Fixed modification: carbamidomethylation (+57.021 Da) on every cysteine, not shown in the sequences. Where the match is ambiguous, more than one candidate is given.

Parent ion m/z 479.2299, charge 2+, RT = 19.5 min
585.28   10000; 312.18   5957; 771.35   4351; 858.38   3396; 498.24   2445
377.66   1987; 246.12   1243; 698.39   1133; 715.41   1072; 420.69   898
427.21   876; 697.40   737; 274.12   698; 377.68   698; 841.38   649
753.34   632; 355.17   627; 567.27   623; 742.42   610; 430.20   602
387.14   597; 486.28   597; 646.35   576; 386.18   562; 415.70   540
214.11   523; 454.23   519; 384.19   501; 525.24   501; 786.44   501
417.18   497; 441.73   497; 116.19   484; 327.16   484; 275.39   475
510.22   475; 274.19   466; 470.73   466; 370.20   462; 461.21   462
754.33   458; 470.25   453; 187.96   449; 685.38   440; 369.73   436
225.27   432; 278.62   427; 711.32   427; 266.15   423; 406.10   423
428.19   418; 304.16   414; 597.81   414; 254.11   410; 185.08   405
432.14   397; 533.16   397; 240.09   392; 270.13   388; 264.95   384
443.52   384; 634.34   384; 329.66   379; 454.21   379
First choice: VSWSADHR
P(correct): 99%
Intensity explained: 55% | Backbone bonds with an ion: 6 of 7 | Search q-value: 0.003 | From protein: Lipoamide acyltransferase component of branched-chain alpha-keto acid dehydrogenase complex, mitochondrial (DBT, P11182) | Taxon: Homo sapiens | Observed mass: 956.445 Da | Specificity: one end was not made by the enzyme
Interpreted peaks: 312.18: y(2) | 377.66: y(6)-NH3^2 | 386.18: y(6)^2 | 420.69: y(7)-H2O^2 | 427.21: y(3) | 470.73: prec-NH3^2 | 498.24: y(4) | 567.27: y(5)-H2O | 585.28: y(5) | 753.34: y(6)-H2O | 754.33: y(6)-NH3 | 771.35: y(6) | 858.38: y(7)

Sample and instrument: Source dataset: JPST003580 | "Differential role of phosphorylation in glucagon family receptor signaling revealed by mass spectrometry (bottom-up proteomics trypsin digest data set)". The analysed material came from Homo sapiens. Peptides were generated by digestion with trypsin.